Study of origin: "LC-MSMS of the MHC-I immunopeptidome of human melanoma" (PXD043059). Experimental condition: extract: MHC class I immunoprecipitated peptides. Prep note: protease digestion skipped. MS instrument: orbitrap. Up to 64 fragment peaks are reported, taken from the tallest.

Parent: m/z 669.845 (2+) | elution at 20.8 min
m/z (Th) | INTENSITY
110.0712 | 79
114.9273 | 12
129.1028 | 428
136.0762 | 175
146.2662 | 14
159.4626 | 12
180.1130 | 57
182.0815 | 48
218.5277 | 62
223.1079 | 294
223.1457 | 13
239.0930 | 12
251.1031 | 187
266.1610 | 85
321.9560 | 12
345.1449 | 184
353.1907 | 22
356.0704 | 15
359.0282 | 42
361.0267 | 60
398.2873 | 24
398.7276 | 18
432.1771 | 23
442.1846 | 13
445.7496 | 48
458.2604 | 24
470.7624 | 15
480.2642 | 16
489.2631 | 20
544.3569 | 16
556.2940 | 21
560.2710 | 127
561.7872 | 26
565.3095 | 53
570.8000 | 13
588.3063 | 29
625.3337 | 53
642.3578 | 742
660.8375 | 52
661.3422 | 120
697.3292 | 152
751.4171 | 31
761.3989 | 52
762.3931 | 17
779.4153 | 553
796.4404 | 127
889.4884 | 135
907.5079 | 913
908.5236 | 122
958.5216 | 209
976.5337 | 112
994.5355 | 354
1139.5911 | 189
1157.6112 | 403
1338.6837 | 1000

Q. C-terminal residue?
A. That is tyrosine (Y).

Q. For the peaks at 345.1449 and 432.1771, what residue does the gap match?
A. With a residue mass of 87.0320, serine (S) matches the gap of 87.0322.

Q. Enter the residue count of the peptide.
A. The peptide is 10 residues long.

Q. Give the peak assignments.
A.
110.07 H immonium
136.08 Y immonium
182.08 y(1)
223.11 internal-SY-CO
251.10 internal-SY
266.16 internal-HK
345.14 y(2)
353.19 internal-HKS
398.29 b(3)
432.18 y(3)
445.75 b(7)-NH3^2
489.26 b(8)-NH3^2
560.27 y(4)
570.80 b(9)-NH3^2
625.33 b(5)-NH3
642.36 b(5)
660.84 parent-H2O^2
697.33 y(5)
751.42 a(6)
761.40 b(6)-H2O
762.39 b(6)-NH3
779.42 b(6)
907.51 b(7)
976.53 b(8)-H2O
994.54 b(8)
1139.59 b(9)-H2O
1157.61 b(9)
1338.68 parent

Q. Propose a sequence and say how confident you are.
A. KIREDHKSYY
Estimated probability: 99%

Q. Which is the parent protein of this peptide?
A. Mitochondrial Rho GTPase 1 (RHOT1, Q8IXI2), residues 448 to 457.

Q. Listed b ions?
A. b3, b5, b6, b7, b8 and b9.

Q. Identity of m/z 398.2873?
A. m/z 398.2873: b(3), the first 3 residues (KIR), charge 1+.